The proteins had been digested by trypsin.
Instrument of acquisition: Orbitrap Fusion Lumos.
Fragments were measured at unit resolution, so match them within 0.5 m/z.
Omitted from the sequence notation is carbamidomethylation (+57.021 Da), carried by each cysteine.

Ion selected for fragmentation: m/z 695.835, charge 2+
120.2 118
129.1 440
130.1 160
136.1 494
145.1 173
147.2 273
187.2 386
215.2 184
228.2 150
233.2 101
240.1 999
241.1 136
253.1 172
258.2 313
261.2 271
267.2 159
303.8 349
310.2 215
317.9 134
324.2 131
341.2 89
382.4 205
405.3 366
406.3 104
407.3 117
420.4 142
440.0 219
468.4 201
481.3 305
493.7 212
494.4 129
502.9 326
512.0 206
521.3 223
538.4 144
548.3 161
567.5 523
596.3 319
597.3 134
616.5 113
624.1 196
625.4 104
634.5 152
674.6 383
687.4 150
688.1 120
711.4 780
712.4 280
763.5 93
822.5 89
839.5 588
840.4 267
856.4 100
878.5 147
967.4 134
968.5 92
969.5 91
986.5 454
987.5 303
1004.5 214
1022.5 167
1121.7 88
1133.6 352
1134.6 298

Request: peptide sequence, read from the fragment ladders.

Given a precursor m/z of 695.835 and a charge of 2+, the neutral mass equals 1389.655 Da.

y series, read from the C-terminus, beginning at water plus a proton (19.018):
y1 147.2: +128.2 = K/Q
y2 310.2: +163.0 = Y
y4 481.3: +171.1 = a gap, perhaps G + N
y5 596.3: +115.0 = D
y6 711.4: +115.1 = D
y7 839.5: +128.1 = K/Q
y8 986.5: +147.0 = F
y9 1133.6: +147.1 = F
End of the y ladder to MH+: 257.1 = a gap, perhaps A + W, or C(+57.02) + P, or E + K/Q, or R + T

b series, N-terminal end first, starting from the mass of a proton (1.007):
b 145.1: +144.1 = a gap, perhaps G + S
b 258.2: +113.1 = L/I
b 405.3: +147.1 = F
b 967.4: +562.1 = a gap, left open
From the final b ion to the whole peptide (MH+ minus water): 405.3 = a gap, left open

Across the two ladders, b 967.4 to the complement of y 481.3: 57.0 = G
Across the two ladders, b 967.4 to the complement of y 310.2: 114.1 = N

Reading, N- to C-terminus: [144.1]LFF(K/Q)DDGNY(K/Q) (unresolved stretches are given as masses). Read L as L or I.

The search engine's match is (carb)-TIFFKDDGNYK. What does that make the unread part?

144.1 Da is (carb)-T, whose residues add up to 144.053.
Total: 1389.656 Da calculated, 1389.655 Da from the precursor.

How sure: 0.90
Ions assigned: b2-18 240.1; y6 711.4; y7 839.5; y9^2 567.5; imm. Y 136.1; y8 986.5; y1-18 129.1; b3 405.3; y9 1133.6; y5 596.3; b2 258.2; y4 481.3; y8 isotope 987.5; y9 isotope 1134.6; y6 isotope 712.4; y1 147.2; y7 isotope 840.4; y2 310.2; y8^2 493.7; y10^2 624.1; b1 145.1; y7^2 420.4; b8 967.4; y5 isotope 597.3; imm. F 120.2; y3-17 407.3; y7-17 822.5